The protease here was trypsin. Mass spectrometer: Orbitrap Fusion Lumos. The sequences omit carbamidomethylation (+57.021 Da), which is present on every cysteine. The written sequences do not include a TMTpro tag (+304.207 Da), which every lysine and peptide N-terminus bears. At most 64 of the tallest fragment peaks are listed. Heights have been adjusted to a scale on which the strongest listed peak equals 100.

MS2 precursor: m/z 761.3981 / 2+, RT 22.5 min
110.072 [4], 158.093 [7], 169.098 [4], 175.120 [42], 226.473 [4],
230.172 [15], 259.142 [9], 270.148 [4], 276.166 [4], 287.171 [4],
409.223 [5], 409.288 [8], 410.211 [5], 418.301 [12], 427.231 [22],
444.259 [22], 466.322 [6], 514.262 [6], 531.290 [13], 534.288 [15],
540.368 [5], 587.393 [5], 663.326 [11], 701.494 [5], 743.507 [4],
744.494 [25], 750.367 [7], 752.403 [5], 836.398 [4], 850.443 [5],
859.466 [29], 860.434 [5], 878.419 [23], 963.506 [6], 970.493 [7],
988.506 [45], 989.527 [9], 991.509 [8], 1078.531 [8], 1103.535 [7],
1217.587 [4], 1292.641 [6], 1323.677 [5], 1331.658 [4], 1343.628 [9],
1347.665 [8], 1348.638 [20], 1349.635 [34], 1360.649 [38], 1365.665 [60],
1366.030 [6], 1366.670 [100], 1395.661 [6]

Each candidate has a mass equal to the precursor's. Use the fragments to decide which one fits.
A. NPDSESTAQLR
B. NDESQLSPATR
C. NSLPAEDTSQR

NDESQLSPATR, choice B. For the b and y ions, the match counts are 3 for A, 14 for B and 3 for C.

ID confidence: secure
Fragment assignments:
158.093	y1-NH3
169.098	int PA
175.120	y1
259.142	y2-NH3
270.148	int PAT
276.166	y2
427.231	y4-NH3
444.259	y4
514.262	y5-NH3
531.290	y5
534.288	b2
663.326	b3
750.367	b4
752.403	prec-H2O^2
859.466	y8
878.419	b5
963.506	a6
970.493	y9-H2O
988.506	y9
991.509	b6
1078.531	b7
1103.535	y10
1347.665	b10